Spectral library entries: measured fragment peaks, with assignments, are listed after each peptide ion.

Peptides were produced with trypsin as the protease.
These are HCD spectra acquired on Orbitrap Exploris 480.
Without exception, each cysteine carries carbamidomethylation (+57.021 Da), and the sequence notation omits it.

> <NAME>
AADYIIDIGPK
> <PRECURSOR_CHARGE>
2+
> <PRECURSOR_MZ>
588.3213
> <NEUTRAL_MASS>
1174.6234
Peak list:
115.086 [0.58](a2+) 120.081 [0.25] 129.102 [0.28](y1-H2O+) 136.075 [0.45](imm(Y)) 143.081 [0.54](b2+) 147.112 [0.18](y1+)
185.164 [0.57] 199.180 [0.19] 201.123 [0.31](ID-CO internal) 207.113 [0.26] 213.159 [0.25] 215.139 [0.45]
229.117 [0.30](ID internal) 235.107 [0.47] 244.165 [0.20](y2+) 251.102 [0.31] 258.108 [0.59](b3+) 301.187 [0.29](y3+)
342.202 [0.29](IID internal) 348.191 [0.34] 393.177 [0.24] 414.273 [0.31](y4+) 425.245 [0.19] 511.287 [0.26](y5-H2O+)
521.238 [0.26] 529.298 [0.20](y5+) 634.323 [0.18] 639.345 [0.24] 642.381 [0.92](y6+) 714.356 [1.00]
734.393 [0.27] 755.465 [0.74](y7+) 805.425 [0.41] 833.454 [0.20] 849.484 [0.40] 918.527 [0.40](y8+)
933.469 [0.30] 963.488 [0.32] 964.503 [0.45] 1033.553 [0.49](y9+)
Est. probability: 99%